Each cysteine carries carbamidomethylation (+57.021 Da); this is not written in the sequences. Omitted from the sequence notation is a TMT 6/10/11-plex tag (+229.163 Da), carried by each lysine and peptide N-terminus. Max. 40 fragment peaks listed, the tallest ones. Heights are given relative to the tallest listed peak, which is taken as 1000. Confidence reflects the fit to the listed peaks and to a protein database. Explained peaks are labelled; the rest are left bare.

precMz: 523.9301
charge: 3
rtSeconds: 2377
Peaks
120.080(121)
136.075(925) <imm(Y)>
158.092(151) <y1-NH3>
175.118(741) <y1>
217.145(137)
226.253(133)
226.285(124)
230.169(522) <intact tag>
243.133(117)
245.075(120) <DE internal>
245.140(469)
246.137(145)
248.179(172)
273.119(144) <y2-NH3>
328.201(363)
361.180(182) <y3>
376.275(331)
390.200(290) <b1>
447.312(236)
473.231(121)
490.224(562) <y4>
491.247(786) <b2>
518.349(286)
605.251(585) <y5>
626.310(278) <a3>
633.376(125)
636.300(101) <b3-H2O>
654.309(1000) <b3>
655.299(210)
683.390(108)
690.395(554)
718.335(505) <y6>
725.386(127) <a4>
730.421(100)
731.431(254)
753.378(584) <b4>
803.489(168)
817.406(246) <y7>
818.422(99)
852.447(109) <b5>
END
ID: CTYVVLDEADR - 99%
Modified residues: only the fixed ones; Formula: C64[13C]4H109N16[15N]O23S; Monoisotopic mass: 1568.7707 Da; Error: -1.4 ppm; Precursor neutral mass: 1568.768 Da; Residues whose order the peaks leave open: A9-D10

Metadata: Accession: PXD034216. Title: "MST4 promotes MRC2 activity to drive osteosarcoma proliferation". Organism: Homo sapiens. Sample details: strain: SaOS-2; material: osteosarcoma cells; tmt mix: MST4 overexpression and empty vector control, three replicates each. The peptides result from digestion with trypsin. Mass spectrometer: Orbitrap Fusion. Fragmentation method: HCD.